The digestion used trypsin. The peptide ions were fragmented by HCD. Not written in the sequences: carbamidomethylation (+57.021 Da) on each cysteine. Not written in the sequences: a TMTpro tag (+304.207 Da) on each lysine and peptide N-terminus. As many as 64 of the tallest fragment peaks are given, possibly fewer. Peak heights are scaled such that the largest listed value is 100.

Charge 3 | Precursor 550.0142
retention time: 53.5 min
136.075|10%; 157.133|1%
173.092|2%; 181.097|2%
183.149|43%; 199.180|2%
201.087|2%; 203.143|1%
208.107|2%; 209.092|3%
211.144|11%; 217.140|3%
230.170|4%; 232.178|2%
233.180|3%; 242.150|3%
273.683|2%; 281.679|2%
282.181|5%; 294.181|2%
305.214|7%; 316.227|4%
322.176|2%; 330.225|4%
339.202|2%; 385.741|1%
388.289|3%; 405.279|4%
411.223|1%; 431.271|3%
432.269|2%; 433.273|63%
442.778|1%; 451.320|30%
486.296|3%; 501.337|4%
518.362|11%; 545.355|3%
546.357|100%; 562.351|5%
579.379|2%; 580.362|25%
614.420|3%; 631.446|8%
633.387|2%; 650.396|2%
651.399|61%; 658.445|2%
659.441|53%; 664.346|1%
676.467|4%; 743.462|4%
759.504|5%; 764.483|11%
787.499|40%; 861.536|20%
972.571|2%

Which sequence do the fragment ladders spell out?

The 3+ precursor at m/z 550.0142 corresponds to a neutral mass of 1647.021 Da.

Beginning at water plus a proton (19.018), read the y ions from the C-terminus:
y1 451.320: +432.302 = K(+304.21)
y2 580.362: +129.042 = E
y3 651.399: +71.037 = A
y4 764.483: +113.084 = L/I
y5 861.536: +97.053 = P
MH+ minus the last y ion: 786.49 = a gap (residues unknown)

b ions: N-terminus first, starting mass one proton (1.007):
b1 433.273: +432.266 = Q with the terminal +304.21
b2 546.357: +113.084 = L/I
b3 659.441: +113.084 = L/I
b4 787.499: +128.058 = Q

Sequence matched: QLIQPIAEK (theoretical mass 1647.022 Da). The mass differences alone cannot distinguish L from I.

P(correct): 0.99
Fragment matches: 173.092 int AE-CO; 183.149 int PI-CO; 201.087 int AE; 211.144 int PI; 242.150 int IQ; 281.679 y2-H2O(2+); 282.181 int PIA; 305.214 intact tag; 339.202 int IQP; 405.279 a1; 411.223 int PIAE; 431.271 y5(2+); 433.273 b1; 451.320 y1; 486.296 y6-H2O(2+); 518.362 a2; 546.357 b2; 562.351 y2-H2O; 580.362 y2; 631.446 a3; 633.387 y3-H2O; 651.399 y3; 659.441 b3; 759.504 a4; 764.483 y4; 787.499 b4; 861.536 y5; 972.571 y6-NH3